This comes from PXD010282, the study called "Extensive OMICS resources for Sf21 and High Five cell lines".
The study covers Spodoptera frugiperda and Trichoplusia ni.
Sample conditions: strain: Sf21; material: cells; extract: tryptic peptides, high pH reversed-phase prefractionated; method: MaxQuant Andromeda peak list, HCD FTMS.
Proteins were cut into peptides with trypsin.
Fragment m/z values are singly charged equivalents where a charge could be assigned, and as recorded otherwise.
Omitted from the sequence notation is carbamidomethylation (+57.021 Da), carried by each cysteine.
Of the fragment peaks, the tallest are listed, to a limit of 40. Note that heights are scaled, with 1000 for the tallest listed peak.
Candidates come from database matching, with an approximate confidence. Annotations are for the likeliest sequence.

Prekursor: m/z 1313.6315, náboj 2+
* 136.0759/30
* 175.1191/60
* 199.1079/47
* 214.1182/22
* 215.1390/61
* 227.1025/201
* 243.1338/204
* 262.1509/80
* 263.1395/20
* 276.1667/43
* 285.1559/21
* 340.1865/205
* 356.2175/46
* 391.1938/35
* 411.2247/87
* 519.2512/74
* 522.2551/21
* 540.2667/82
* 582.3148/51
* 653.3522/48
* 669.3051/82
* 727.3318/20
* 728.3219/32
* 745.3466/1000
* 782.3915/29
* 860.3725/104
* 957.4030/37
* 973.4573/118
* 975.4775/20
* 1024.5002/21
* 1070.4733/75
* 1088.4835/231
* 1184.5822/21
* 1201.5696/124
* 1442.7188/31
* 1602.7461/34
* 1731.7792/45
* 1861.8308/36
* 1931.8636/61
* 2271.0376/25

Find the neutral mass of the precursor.
A neutral mass of 2625.248 Da follows from (m/z − 1.00728) × 2.

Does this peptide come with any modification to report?
None.

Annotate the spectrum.
175.1191 y1, 199.1079 int(PE-CO), 215.1390 a2, 227.1025 int(PE), 243.1338 b2, 262.1509 y2, 340.1865 int(EIP), 356.2175 b3, 391.1938 y3, 411.2247 int(PELA), 519.2512 y4, 540.2667 int(PELAE), 582.3148 b5, 669.3051 int(PELAEE), 727.3318 y6-H2O, 728.3219 y6-NH3, 745.3466 y6, 860.3725 y7, 973.4573 y8, 1070.4733 y9-H2O, 1088.4835 y9, 1201.5696 y10, 1442.7188 y12, 1602.7461 y13, 1731.7792 y14, 1931.8636 y16, 2271.0376 y19

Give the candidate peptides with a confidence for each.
{"IEIPELAEECQLIDLDPEQESR": 0.99}